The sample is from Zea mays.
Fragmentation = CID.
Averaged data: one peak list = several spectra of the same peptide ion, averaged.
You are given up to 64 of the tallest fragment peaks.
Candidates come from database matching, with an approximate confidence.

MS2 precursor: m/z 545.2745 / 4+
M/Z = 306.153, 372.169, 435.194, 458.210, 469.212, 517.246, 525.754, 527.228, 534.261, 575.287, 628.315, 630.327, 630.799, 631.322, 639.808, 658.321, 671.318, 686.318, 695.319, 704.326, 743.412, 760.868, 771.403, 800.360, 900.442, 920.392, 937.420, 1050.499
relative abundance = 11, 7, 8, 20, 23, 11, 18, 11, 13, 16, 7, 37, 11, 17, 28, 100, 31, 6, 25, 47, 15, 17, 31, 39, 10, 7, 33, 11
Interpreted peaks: {"b5": 658.321, "y11^2": 704.326, "y6": 800.360, "a5": 630.327, "y7": 937.420, "b6": 771.403, "y5": 671.318, "y10^2": 639.808, "y11-18^2": 695.319, "y7^2": 469.212, "y8^2": 525.754, "a5 13C": 631.322, "y12^2": 760.868, "y9^2": 575.287, "a6": 743.412, "y4": 534.261, "int(IHEH)": 517.246, "y10-18^2": 630.799, "b4-18": 527.228, "y8": 1050.499, "y2": 306.153, "b7": 900.442, "y3": 435.194, "y7-17": 920.392, "int(LEE)": 372.169}
Candidates, best first:
- RW(+15.99)DALLEEVIHEHVEMR | firm
PTMs: oxidation on W2
Chemical formula: C95H148N28O29S
Theoretical neutral mass: 2177.0688 Da
Protein match: Cytochrome P450 71C3 (CYP71C3, P93703)
Taxon: Zea mays